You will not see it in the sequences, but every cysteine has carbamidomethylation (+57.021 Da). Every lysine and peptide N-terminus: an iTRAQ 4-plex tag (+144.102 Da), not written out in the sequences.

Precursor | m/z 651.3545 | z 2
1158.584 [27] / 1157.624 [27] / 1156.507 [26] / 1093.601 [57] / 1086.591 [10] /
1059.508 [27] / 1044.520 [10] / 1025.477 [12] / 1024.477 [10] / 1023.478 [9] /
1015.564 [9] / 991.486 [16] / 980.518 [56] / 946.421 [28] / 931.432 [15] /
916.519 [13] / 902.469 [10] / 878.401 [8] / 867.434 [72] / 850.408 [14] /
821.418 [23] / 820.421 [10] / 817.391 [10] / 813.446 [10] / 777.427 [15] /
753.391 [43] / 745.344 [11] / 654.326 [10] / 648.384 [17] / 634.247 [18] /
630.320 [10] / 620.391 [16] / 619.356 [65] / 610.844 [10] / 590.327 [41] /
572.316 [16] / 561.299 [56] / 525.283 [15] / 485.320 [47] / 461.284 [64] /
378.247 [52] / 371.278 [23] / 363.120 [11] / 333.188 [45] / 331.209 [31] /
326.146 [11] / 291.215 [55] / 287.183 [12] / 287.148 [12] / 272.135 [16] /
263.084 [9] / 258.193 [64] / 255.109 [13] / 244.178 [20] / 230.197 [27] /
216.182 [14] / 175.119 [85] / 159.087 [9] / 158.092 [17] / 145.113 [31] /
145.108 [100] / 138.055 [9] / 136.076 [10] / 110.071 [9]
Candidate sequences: {"LINYEM(+15.99)SK": "99%"}
Formula: C52[13C]6H96N12[15N]2O17S | Calculated monoisotopic mass: 1300.6941 Da | Precursor mass error: +0.3 ppm | Matched intensity: 50% | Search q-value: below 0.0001 | Source protein: Mitochondrial pyruvate carrier 1 (Mpc1, P63030) | Order not shown by the fragments: none
Ions assigned: y1 = 291.215, y2 = 378.247, y3 = 525.283, y4 = 654.326, y5 = 817.391, y6 = 931.432, y7 = 1044.520, b1 = 258.193, b2 = 371.278, b3 = 485.320, b4 = 648.384, b5 = 777.427, y3-CH4SO = 461.284, y4-CH4SO = 590.327, y5-CH4SO = 753.391, y6-CH4SO = 867.434, y7-CH4SO = 980.518, a1 = 230.197, a4 = 620.391, precursor-CH4SO(2+) = 619.356, imm(Y) = 136.076, whole tag = 145.108

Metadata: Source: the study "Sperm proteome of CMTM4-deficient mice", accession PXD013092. The sample comes from Mus musculus. Recorded for this sample: material: sperm; itraq mix: Cmtm4 knockout and wild type. Proteins were subjected to digestion with trypsin. Which instrument? Q Exactive.